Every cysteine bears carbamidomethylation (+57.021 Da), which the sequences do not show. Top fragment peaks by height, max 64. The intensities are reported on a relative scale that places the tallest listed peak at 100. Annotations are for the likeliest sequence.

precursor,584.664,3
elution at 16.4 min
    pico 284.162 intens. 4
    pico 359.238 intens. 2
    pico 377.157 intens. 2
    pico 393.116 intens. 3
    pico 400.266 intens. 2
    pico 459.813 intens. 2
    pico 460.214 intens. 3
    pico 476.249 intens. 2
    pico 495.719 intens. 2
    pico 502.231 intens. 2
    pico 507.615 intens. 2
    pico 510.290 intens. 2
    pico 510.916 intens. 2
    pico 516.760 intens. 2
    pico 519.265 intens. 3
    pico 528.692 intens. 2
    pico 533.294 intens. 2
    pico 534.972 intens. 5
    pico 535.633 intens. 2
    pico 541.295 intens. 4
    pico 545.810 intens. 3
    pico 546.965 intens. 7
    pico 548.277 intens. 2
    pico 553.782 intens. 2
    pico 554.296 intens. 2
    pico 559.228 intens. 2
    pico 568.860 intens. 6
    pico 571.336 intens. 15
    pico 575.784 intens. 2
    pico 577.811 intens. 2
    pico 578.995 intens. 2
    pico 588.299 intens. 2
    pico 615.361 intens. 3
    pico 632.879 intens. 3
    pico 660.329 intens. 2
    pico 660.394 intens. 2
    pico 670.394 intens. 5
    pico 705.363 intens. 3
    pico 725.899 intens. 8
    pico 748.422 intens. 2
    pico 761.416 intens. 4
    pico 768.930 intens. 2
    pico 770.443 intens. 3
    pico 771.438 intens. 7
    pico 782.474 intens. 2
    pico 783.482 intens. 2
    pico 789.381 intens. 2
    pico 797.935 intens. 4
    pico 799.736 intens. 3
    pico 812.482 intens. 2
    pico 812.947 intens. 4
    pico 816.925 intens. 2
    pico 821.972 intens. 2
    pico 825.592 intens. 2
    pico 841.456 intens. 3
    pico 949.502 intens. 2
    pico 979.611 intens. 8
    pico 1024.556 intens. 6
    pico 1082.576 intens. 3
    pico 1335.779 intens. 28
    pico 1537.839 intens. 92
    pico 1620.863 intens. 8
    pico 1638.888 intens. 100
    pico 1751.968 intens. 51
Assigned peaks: y3 400.266 | y5 571.336 | y6 670.394 | y7 783.482 | y9 979.611 | y11²⁺ 632.879 | y12 1335.779 | y13²⁺ 725.899 | y14 1537.839 | y15 1638.888 | y15³⁺ 546.965 | b10 1082.576 | y5-NH3 554.296 | y15-H2O 1620.863 | b3-H2O 284.162 | b9-H2O²⁺ 476.249 | p-NH3³⁺ 578.995 | p 1751.968
Possible peptides: {"ITSDAQ[+0.9840]RPVLVGNKPR": "90%"}
Modifications: deamidation on Q6
Protein: TonB-dependent receptor (CCNA_03249, A0A0H3CBW4)
Position in protein: 720-735

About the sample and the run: The sample was taken from Caulobacter vibrioides NA1000. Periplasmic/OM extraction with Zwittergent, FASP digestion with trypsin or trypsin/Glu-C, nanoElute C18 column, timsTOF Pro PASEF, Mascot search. Peptides were produced with trypsin as the protease. Mass spectrometer used: timsTOF Pro.